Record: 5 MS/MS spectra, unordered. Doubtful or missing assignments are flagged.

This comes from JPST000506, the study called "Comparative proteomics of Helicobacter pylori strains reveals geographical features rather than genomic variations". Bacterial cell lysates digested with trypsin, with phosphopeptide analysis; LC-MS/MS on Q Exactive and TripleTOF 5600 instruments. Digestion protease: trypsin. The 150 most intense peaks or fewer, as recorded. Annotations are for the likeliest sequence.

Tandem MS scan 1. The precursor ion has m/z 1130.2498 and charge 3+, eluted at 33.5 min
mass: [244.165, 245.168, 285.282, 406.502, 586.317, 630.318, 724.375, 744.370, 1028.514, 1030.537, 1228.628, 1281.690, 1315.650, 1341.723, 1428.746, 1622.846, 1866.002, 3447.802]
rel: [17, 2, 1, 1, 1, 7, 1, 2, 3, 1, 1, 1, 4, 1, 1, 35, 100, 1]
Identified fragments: 630.318 y6, 744.370 y7, 1228.628 y12, 1315.650 y13, 1428.746 y14
First choice: LLSNTQSAFDQGIALSSNIISAVNSLNPSNNAK (low, 60%)
Observed mass: 3387.728 Da

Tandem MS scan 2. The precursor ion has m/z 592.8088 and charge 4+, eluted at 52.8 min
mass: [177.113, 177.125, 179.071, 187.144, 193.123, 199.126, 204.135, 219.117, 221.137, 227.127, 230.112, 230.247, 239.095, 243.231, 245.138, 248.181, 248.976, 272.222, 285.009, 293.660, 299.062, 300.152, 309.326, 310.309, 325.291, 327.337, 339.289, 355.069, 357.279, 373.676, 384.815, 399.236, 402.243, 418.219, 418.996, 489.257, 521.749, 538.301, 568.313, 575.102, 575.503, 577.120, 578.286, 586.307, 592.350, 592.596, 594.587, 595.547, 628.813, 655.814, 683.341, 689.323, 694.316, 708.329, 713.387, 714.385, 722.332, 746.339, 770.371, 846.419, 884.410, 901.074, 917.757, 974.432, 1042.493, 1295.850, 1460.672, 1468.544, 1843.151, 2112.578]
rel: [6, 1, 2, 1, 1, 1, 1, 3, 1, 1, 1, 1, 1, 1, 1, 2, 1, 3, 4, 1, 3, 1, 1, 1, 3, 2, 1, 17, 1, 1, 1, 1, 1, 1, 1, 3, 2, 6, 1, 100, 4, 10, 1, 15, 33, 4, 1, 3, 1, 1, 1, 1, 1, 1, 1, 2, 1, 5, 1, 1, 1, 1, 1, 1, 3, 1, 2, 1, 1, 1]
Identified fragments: 204.135 y2, 568.313 y5, 683.341 y6, 770.371 y7, 884.410 y8, 1042.493 y10, 521.749 y10 2+, 578.286 y11 2+, 628.813 y12 2+, 713.387 b7, 655.814 y13-NH3 2+, 227.127 b5-H2O 2+
First choice: VGGKEEITQVATISANSDHNIGK (low, 60%)
Observed mass: 2367.206 Da

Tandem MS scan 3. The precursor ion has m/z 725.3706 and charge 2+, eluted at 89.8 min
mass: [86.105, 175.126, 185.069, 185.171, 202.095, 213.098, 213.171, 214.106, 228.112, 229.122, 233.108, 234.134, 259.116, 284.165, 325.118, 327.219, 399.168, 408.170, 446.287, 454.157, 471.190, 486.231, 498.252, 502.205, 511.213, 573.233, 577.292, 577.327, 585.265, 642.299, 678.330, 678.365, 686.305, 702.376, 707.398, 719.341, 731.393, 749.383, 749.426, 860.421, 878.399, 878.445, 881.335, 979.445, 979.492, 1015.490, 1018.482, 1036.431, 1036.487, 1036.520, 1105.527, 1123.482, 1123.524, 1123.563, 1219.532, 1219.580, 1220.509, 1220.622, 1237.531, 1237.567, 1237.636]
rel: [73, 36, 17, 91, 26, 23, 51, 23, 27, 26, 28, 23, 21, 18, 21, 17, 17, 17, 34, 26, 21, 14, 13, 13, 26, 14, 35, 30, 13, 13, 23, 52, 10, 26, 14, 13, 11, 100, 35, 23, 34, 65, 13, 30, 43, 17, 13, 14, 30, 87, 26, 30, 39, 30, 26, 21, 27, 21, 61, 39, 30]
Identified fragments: 678.365 y6, 749.383 y7, 878.445 y8, 979.492 y9, 1036.520 y10, 1123.524 y11, 1237.567 y12, 731.393 y7-H2O, 860.421 y8-H2O, 1018.482 y10-H2O, 1105.527 y11-H2O, 1219.580 y12-H2O
First choice: LVNSGTEATMSAIR (very high, 99%)
Modified residues: none
Chemical formula: C59H104N18O22S
Calculated monoisotopic mass: 1448.7293 Da
Observed mass: 1448.727 Da

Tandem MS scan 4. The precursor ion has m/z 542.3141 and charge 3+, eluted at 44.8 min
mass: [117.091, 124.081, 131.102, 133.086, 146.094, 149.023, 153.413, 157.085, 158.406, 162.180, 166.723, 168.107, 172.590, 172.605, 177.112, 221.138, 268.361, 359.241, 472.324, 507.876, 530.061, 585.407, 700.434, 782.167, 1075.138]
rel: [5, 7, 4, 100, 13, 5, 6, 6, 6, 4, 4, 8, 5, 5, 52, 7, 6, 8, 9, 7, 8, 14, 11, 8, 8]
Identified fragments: 359.241 y3, 472.324 y4, 585.407 y5, 700.434 y6
First choice: GAVNIDEILDLLAIR (high, 90%)
Modified residues: none
Chemical formula: C72H125N19O23
Calculated monoisotopic mass: 1623.9196 Da
Observed mass: 1623.920 Da

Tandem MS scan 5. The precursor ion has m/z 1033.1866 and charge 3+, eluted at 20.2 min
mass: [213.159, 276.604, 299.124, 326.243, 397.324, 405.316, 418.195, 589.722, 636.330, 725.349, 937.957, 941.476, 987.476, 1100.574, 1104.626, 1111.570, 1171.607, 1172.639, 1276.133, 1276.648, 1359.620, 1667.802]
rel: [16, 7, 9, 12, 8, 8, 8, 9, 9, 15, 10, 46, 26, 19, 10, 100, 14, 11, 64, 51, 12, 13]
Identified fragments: 636.330 y5, 941.476 y8, 1111.570 y10, 1667.802 y17, 725.349 b6, 987.476 b8, 1100.574 b9, 1171.607 b10, 213.159 VI internal
First choice: ENRLPDYVIAC[Carbamidomethyl]VGGGSNAIGIFSAFLNDK (high, 90%)
Modified residues: carbamidomethylation on C11
Chemical formula: C137H213N37O43S
Calculated monoisotopic mass: 3096.5339 Da
Observed mass: 3096.538 Da